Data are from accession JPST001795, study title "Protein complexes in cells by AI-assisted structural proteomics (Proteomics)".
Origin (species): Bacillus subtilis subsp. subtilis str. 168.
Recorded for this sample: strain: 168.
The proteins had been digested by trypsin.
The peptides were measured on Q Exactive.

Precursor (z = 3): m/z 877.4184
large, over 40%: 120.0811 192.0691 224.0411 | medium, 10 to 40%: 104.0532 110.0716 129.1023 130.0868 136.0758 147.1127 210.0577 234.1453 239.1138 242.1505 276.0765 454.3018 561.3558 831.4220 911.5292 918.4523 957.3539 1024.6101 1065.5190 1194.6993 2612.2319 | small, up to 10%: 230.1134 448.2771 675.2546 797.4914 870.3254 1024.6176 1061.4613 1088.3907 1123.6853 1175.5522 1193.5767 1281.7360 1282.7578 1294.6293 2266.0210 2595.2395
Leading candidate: HTASDNEDSMNFSAVLNHVLTISK (99%)
Modified residues: none
Formula: C111H176N32O40S
Precursor error: -4.1 ppm
Share of listed intensity explained: 44%
Species: Bacillus subtilis
Order not fixed by the main ion series: H1-T2, A3-D8, N11-F12, H18-V19, T21-I22
Annotation:
- 120.0811: imm. F
- 110.0716: imm. H
- 234.1453: y2
- 239.1138: b2
- 147.1127: y1
- 129.1023: y1-H2O
- 561.3558: y5
- 104.0532: imm. M
- 911.5292: y8
- 957.3539: b9
- 130.0868: y1-NH3
- 1194.6993: y11
- 1088.3907: b10
- 1123.6853: y10
- 448.2771: y4
- 797.4914: y7
- 675.2546: b12++
- 1024.6176: y9
- 870.3254: b8
- 1281.7360: y12
- 2266.0210: b21-H2O